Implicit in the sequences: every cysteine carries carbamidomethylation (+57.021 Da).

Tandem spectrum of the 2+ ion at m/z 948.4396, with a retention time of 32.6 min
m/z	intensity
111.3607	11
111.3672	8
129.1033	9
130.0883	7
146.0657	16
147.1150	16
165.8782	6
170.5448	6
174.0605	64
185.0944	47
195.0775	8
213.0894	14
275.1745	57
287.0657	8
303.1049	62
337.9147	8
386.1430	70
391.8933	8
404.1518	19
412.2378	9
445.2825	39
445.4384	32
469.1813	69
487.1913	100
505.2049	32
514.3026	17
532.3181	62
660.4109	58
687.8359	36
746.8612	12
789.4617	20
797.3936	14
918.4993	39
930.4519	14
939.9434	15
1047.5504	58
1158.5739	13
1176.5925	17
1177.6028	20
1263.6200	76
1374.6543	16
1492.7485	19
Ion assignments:
129.1033	y1-H2O
130.0883	y1-NH3
146.0657	a1
147.1150	y1
174.0605	b1
275.1745	y3
303.1049	b2
386.1430	b3-H2O
404.1518	b3
445.2825	y5
487.1913	b4-H2O
505.2049	b4
514.3026	y6-H2O
532.3181	y6
660.4109	y7
687.8359	y13-NH3++
746.8612	y14++
789.4617	y8
797.3936	y15++
918.4993	y9
1047.5504	y10
1158.5739	y11-H2O
1176.5925	y11
1177.6028	y11 isotope
1263.6200	y12
1374.6543	y13-NH3
1492.7485	y14
Call: [+42.0106]-METTQSEEEEKSGLGAK (very high, 99%)
Formula: C76H126N20O34S
Species: Homo sapiens
Residues the ladder does not order: G13-L14, G15-A16

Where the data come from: Species sampled: Homo sapiens. Fragment ions were generated by HCD.